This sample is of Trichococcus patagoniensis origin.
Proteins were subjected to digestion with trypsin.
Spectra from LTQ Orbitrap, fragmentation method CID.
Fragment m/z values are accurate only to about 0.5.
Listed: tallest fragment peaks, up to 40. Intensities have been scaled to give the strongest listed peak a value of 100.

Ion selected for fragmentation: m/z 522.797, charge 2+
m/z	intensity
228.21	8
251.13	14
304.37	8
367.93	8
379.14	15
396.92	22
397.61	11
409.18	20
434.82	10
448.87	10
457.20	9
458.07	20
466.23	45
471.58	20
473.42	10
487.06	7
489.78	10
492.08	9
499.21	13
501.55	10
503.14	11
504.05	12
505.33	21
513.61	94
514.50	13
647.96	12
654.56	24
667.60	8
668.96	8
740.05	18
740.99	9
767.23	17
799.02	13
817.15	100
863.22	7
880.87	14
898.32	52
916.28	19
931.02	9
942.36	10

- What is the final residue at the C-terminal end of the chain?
  Lysine (K).

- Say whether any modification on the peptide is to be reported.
  No modification to report.

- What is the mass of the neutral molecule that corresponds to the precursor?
  By the relation M = (m/z − 1.00728) × 2, M is 1043.579 Da.

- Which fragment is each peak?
  - y3 +HLK, 396.92
- y6 +YEK, 817.15
- y6(2+), 409.18
- y7(2+) +N, 466.23
- b2 +LN, 228.21
- b5 +YEK, 647.96
- b7 +HL, 898.32
- y3-H2O, 379.14
- b4-NH3, 503.14
- b6-H2O, 767.23
- p-H2O(2+), 513.61

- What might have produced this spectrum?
  LNYEKHLK (0.98)

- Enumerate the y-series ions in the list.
  y3, y6 and y7.

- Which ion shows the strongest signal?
  Ion: y6. m/z: 817.15. Corresponds to the last 6 residues (YEKHLK), charge 1+.

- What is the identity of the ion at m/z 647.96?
  The peak at m/z 647.96 is the ion b5, which here means the first 5 residues (LNYEK), charge 1+.